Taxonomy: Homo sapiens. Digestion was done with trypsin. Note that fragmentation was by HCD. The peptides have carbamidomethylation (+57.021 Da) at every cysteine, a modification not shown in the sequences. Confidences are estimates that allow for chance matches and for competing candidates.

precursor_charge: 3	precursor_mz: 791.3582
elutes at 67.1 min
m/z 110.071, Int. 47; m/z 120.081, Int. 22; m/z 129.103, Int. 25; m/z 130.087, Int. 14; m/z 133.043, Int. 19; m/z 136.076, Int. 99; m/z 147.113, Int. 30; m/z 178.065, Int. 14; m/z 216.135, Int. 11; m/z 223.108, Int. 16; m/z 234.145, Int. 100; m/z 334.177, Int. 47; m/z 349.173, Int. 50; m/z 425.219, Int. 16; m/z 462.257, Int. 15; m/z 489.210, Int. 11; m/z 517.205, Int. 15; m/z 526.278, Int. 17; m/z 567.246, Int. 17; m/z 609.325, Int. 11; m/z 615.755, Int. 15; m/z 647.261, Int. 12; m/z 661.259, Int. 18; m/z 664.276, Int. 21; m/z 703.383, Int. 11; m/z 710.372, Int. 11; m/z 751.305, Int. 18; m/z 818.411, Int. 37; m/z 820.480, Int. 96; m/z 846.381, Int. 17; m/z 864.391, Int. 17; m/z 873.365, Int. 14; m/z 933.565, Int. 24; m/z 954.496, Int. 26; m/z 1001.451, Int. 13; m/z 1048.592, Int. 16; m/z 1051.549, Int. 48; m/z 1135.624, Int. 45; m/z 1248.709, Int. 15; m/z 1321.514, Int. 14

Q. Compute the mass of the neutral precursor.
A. The calculation (m/z − 1.00728) × 3 returns 2371.053 Da.

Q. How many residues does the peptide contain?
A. 19 residues long.

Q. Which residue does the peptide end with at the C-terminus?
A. Lysine [K].

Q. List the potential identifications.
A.
  YSEHFSIHCCPPFTFLN[+0.9840]SK (confidence 99%)

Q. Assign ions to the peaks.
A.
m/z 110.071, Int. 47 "H immonium"; m/z 120.081, Int. 22 "F immonium"; m/z 129.103, Int. 25 "y1-H2O+"; m/z 130.087, Int. 14 "y1-NH3+"; m/z 133.043, Int. 19 "C(cam) immonium"; m/z 136.076, Int. 99 "Y immonium"; m/z 147.113, Int. 30 "y1+"; m/z 178.065, Int. 14 "none"; m/z 216.135, Int. 11 "y2-H2O+"; m/z 223.108, Int. 16 "a2+"; m/z 234.145, Int. 100 "y2+"; m/z 334.177, Int. 47 "none"; m/z 349.173, Int. 50 "y3+"; m/z 425.219, Int. 16 "none"; m/z 462.257, Int. 15 "y4+"; m/z 489.210, Int. 11 "a4+"; m/z 517.205, Int. 15 "b4+"; m/z 526.278, Int. 17 "y9++"; m/z 567.246, Int. 17 "none"; m/z 609.325, Int. 11 "y5+"; m/z 615.755, Int. 15 "none"; m/z 647.261, Int. 12 "none"; m/z 661.259, Int. 18 "b10++"; m/z 664.276, Int. 21 "b5+"; m/z 703.383, Int. 11 "int PPFTFL"; m/z 710.372, Int. 11 "y6+"; m/z 751.305, Int. 18 "b6+"; m/z 818.411, Int. 37 "none"; m/z 820.480, Int. 96 "none"; m/z 846.381, Int. 17 "b7-H2O+"; m/z 864.391, Int. 17 "b7+"; m/z 873.365, Int. 14 "b14-H2O++"; m/z 933.565, Int. 24 "none"; m/z 954.496, Int. 26 "y8+"; m/z 1001.451, Int. 13 "b8+"; m/z 1048.592, Int. 16 "none"; m/z 1051.549, Int. 48 "y9+"; m/z 1135.624, Int. 45 "none"; m/z 1248.709, Int. 15 "none"; m/z 1321.514, Int. 14 "b10+"